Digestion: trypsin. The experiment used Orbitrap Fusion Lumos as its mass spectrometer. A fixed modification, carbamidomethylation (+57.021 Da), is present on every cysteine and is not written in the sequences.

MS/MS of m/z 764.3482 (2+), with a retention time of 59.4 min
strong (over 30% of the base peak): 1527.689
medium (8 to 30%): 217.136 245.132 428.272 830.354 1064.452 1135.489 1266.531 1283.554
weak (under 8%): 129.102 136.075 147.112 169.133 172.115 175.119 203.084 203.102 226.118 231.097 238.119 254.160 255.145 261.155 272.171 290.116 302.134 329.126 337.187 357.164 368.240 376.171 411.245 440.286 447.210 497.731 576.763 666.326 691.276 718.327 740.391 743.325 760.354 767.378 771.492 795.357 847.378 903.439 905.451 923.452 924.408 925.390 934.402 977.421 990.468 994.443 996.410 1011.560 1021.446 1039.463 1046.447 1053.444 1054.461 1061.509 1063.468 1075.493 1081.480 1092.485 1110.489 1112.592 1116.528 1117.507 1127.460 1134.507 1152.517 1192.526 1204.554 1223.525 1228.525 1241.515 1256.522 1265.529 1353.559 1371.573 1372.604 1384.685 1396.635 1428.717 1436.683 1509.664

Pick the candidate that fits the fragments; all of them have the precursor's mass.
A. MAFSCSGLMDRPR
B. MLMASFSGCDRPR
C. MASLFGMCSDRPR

Answer: B

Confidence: 0.99
Fragment ions: 175.12 (y1) | 203.08 (internal-MA) | 217.14 (a2) | 245.13 (b2) | 254.16 (y2-H2O) | 255.15 (y2-NH3) | 272.17 (y2) | 290.12 (internal-MAS) | 376.17 (b3) | 411.25 (y3-NH3) | 428.27 (y3) | 447.21 (b4) | 497.73 (y8 2+) | 576.76 (y10 2+) | 743.33 (y6-NH3) | 760.35 (y6) | 830.35 (y7-NH3) | 847.38 (y7) | 977.42 (y8-NH3) | 994.44 (y8) | 1063.47 (y9-H2O) | 1064.45 (y9-NH3) | 1081.48 (y9) | 1134.51 (y10-H2O) | 1135.49 (y10-NH3) | 1152.52 (y10) | 1228.53 (a11) | 1256.52 (b11) | 1265.53 (y11-H2O) | 1266.53 (y11-NH3) | 1283.55 (y11) | 1353.56 (b12) | 1396.64 (y12) | 1527.69 (p)